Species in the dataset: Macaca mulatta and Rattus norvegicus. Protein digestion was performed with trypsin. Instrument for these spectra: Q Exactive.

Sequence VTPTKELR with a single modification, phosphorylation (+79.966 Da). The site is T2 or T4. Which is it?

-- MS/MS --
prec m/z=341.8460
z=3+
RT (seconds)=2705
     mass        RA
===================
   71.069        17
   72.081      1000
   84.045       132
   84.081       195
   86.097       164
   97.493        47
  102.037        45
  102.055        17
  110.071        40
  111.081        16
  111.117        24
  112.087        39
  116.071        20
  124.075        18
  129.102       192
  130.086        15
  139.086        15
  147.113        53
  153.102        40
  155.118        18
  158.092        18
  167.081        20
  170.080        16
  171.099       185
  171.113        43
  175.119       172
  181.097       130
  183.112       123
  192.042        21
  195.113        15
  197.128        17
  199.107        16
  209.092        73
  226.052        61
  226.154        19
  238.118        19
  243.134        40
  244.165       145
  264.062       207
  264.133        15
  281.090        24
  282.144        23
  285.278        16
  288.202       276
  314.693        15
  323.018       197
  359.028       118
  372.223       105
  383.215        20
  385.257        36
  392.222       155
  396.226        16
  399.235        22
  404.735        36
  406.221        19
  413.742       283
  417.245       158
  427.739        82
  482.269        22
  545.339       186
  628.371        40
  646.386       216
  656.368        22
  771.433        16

The site of modification is T2; the peptide is VT[Phospho]PTKELR. T2, not T4, is consistent with b2 at 281.090, y6 2+ at 372.223 and y5 at 646.386.

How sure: 99%
Fragment assignments: Imm-V at 72.081 | y7-H3PO4 2+ at 413.742 | y2 at 288.202 | y5 at 646.386 | Imm-K-NH3 at 84.081 | y4 at 545.339 | y1 at 175.119 | Imm-L/I at 86.097 | y3 at 417.245 | Imm-E-H2O at 84.045 | int PT-H2O at 181.097 | b2-H3PO4 at 183.112 | y6 2+ at 372.223 | int PT-CO at 171.113 | y5-H2O at 628.371 | int EL at 243.134 | Imm-R-NH3 at 112.087 | b2 at 281.090 | y3-H2O at 399.235 | y1-NH3 at 158.092 | Imm-E at 102.055 | int PT at 199.107 | y5-H2O 2+ at 314.693